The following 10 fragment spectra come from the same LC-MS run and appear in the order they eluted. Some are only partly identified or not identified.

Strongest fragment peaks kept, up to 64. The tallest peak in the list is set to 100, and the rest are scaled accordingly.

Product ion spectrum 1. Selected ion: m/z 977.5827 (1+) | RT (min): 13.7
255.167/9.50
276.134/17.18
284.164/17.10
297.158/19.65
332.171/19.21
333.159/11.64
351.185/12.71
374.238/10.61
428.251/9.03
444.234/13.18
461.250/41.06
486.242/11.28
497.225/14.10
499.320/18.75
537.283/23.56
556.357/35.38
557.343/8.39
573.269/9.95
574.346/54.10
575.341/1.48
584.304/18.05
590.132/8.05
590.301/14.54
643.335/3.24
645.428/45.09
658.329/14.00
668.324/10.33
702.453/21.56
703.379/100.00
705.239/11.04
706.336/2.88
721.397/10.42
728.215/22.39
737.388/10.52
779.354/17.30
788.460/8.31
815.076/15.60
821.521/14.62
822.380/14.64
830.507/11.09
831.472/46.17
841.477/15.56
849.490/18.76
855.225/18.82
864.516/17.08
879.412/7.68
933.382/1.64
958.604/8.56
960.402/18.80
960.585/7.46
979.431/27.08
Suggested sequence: FQGKLEKK, 0.95
Annotated peaks: y5 (645.428), y6 (702.453), y7 (830.507), b2 (276.134), b3 (333.159), b4 (461.250), b6 (703.379), b7 (831.472), y4-H2O (499.320), GKLE internal (428.251)

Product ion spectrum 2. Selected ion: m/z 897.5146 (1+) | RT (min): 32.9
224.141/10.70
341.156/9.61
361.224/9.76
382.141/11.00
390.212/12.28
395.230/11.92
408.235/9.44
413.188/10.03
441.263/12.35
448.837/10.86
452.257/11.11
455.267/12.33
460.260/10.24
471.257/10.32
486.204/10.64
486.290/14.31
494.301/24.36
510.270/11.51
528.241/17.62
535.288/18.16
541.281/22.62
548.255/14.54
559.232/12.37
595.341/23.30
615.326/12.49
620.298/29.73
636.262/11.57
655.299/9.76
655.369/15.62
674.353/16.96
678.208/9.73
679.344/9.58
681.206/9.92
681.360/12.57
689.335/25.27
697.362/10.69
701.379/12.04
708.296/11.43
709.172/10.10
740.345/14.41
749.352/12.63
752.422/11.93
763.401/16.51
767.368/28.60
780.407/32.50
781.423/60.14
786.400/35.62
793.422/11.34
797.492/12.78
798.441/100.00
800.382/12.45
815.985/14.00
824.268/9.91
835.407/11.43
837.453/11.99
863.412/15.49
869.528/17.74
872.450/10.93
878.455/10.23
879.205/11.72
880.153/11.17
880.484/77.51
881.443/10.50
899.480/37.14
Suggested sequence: VPLERGQV, 0.60; else VPPTVTNAV, 0.30
The fragments do not clearly separate these candidates.
Annotated peaks (best match): y6 (701.379), y7 (798.441), b5 (595.341), b7 (780.407), y4-H2O (441.263), y7-NH3 (781.423), b7-NH3 (763.401), parent-NH3 (880.484), PLERGQ internal (681.360)

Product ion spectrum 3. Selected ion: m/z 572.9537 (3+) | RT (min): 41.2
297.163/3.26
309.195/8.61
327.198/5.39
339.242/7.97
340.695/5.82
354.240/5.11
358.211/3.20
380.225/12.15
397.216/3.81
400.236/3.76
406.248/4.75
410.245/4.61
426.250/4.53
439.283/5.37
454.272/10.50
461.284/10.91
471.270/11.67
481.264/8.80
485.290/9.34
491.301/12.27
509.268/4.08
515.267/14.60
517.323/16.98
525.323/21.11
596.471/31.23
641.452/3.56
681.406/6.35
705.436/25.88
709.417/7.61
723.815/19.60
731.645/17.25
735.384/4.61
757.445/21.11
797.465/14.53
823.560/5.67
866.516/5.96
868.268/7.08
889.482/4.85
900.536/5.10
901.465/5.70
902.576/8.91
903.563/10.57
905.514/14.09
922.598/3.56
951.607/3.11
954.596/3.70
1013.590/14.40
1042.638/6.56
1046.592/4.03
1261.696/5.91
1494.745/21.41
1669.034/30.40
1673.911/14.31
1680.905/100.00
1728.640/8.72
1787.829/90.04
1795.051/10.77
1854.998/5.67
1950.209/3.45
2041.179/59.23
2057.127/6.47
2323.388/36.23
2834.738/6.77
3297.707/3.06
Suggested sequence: no peptide assigned

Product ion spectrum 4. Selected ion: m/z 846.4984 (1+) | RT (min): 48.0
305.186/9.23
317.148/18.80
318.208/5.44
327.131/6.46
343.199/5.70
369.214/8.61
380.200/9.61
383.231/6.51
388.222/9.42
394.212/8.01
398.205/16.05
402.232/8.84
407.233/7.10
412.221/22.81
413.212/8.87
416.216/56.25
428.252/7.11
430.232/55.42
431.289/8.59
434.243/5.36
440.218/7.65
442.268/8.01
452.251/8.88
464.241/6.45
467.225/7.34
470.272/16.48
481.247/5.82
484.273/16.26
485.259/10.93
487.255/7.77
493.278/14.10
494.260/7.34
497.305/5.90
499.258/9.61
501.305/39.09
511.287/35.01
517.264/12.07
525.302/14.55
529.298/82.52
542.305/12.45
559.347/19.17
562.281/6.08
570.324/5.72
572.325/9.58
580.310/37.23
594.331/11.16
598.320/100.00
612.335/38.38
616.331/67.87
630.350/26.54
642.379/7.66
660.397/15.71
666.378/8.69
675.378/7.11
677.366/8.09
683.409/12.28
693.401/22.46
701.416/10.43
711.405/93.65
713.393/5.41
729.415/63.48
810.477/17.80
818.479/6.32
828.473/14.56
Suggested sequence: VSTQLSLV, 0.95
Annotated peaks: y3 (318.208), y4 (431.289), y5 (559.347), y6 (660.397), b4 (416.216), b5 (529.298), b6 (616.331), b7 (729.415), y6-H2O (642.379), b4-H2O (398.205), b5-H2O (511.287), b6-H2O (598.320), b7-H2O (711.405), a4 (388.222), a5 (501.305), a7 (701.416), parent-H2O (828.473), STQ internal (317.148), TQL internal (343.199), STQL internal (430.232), QLSL internal (442.268)

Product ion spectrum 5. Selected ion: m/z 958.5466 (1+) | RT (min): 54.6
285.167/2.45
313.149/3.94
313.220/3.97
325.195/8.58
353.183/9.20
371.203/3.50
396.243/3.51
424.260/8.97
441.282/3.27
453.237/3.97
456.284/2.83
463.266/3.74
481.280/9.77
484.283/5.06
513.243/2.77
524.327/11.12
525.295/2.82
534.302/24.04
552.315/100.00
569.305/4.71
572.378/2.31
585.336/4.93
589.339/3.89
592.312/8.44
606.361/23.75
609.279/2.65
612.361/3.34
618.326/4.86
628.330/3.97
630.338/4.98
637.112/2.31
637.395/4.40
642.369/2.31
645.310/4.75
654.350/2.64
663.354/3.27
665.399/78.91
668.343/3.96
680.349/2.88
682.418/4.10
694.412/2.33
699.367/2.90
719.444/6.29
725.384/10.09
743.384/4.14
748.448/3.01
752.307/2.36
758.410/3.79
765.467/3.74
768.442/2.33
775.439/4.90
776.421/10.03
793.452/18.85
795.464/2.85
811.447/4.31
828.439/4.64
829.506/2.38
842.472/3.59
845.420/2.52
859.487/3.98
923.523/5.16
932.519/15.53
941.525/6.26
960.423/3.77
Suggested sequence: [Gln->pyro-Glu]-QQIKALQF, 0.95
Annotated peaks: y5 (606.361), y6 (719.444), b3 (353.183), b4 (481.280), b5 (552.315), b6 (665.399), b7 (793.452), y5-NH3 (589.339), b4-H2O (463.266), b5-H2O (534.302), b7-H2O (775.439), a5 (524.327), a6 (637.395), a7 (765.467), IKA internal (313.220), QIKA internal (441.282)

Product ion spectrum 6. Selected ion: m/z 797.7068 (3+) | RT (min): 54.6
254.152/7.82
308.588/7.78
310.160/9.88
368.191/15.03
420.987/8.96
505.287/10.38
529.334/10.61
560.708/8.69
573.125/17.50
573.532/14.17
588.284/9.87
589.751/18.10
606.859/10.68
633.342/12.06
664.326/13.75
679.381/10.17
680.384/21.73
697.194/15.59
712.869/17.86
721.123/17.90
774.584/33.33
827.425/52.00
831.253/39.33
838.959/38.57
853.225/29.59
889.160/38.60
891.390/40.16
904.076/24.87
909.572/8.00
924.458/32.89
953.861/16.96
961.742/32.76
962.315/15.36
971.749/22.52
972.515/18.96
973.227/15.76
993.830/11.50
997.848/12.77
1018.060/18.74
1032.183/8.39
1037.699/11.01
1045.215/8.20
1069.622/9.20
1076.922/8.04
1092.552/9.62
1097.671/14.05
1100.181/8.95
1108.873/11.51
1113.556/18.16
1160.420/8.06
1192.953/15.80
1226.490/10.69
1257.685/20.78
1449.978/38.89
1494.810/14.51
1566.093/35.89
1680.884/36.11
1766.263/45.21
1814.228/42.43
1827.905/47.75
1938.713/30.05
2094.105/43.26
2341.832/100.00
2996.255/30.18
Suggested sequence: none found

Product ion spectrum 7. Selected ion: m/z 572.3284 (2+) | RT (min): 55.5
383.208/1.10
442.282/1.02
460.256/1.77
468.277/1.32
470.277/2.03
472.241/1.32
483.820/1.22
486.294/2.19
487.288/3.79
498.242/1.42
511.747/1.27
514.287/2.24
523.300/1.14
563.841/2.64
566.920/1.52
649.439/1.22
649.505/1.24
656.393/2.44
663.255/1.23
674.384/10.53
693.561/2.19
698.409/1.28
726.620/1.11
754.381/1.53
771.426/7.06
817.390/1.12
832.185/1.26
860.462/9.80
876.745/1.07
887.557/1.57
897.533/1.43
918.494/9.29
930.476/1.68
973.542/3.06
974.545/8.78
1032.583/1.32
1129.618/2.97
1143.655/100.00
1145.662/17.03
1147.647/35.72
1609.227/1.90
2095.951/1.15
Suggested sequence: LLGWDLNLSL, 0.80
Annotated peaks: y6 (674.384), y7 (860.462), b4 (470.277), b6 (698.409), a4 (442.282), parent (1143.655)

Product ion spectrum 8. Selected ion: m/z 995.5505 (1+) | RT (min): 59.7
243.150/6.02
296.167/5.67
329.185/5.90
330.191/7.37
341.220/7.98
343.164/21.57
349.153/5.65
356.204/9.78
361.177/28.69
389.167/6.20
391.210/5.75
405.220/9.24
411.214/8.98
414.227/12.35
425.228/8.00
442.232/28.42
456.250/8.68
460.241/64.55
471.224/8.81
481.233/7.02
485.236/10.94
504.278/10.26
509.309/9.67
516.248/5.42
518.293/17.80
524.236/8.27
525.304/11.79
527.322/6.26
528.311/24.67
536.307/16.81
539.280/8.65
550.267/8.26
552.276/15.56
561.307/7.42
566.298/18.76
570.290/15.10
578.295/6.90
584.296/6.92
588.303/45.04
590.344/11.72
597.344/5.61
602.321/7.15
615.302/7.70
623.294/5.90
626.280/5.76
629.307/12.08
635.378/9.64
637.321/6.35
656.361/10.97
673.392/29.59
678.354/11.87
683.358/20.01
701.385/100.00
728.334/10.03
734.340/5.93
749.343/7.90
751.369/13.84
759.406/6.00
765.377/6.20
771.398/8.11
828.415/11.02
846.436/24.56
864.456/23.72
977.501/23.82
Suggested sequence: SSSVVQLYL, 0.95
Annotated peaks: y4 (536.307), y5 (635.378), b4 (361.177), b5 (460.241), b6 (588.303), b7 (701.385), b8 (864.456), y4-H2O (518.293), b4-H2O (343.164), b5-H2O (442.232), b6-H2O (570.290), b7-H2O (683.358), b8-H2O (846.436), a7 (673.392), VQL internal (341.220), QLY internal (405.220), VQLY internal (504.278)

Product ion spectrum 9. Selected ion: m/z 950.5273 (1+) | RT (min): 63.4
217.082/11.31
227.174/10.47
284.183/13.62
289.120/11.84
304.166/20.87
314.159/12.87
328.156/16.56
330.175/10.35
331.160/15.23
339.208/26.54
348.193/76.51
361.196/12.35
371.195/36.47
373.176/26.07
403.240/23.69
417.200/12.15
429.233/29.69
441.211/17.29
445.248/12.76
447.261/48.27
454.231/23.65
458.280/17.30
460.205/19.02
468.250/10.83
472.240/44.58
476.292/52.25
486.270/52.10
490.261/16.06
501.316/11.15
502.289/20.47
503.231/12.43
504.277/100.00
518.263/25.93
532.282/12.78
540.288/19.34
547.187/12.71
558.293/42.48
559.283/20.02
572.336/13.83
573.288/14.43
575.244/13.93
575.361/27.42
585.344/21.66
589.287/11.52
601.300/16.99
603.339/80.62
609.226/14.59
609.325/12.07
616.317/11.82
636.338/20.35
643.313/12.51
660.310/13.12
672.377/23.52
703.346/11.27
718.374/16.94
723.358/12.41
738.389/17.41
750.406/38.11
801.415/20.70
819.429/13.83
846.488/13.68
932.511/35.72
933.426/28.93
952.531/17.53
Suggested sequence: SLFVGVDTI, 0.95
Annotated peaks: y7 (750.406), b3 (348.193), b4 (447.261), b5 (504.277), b6 (603.339), b7 (718.374), b8 (819.429), y4-H2O (429.233), b5-H2O (486.270), b6-H2O (585.344), b8-H2O (801.415), a5 (476.292), a6 (575.361), parent-H2O (932.511), FVG internal (304.166), VGVD internal (371.195), GVDT internal (373.176), FVGV internal (403.240)

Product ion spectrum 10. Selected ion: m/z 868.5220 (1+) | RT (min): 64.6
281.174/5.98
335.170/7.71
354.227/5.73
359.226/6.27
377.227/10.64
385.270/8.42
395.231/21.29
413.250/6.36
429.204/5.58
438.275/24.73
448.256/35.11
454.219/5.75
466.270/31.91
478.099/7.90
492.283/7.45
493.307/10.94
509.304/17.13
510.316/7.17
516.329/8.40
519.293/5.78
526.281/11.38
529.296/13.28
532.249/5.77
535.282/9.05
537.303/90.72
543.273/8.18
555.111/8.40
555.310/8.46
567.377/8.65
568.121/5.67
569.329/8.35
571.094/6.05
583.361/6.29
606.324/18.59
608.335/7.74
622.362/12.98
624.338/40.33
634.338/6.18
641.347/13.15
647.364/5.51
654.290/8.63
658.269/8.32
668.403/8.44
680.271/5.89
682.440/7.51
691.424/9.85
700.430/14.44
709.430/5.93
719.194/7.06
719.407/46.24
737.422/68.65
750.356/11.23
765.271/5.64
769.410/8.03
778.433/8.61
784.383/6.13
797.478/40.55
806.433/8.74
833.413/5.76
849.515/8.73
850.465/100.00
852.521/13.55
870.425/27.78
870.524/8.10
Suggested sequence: APPSIASLL, 0.98
Annotated peaks: y5 (516.329), y7 (700.430), y8 (797.478), b5 (466.270), b6 (537.303), b7 (624.338), b8 (737.422), b4-H2O (335.170), b5-H2O (448.256), b6-H2O (519.293), b7-H2O (606.324), b8-H2O (719.407), a5 (438.275), a6 (509.304), a8 (709.430), PPSI internal (395.231), PSIASL internal (569.329), a6 isotope (510.316)

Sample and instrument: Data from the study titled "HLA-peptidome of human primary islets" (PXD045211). The sample material stems from Homo sapiens. Sample conditions: material: pancreatic islets; clinical group: non-diabetic donor; treatment: none (untreated); extract: HLA class I-bound peptides (W6/32 immunoprecipitation). Protease: none. The data come from timsTOF SCP.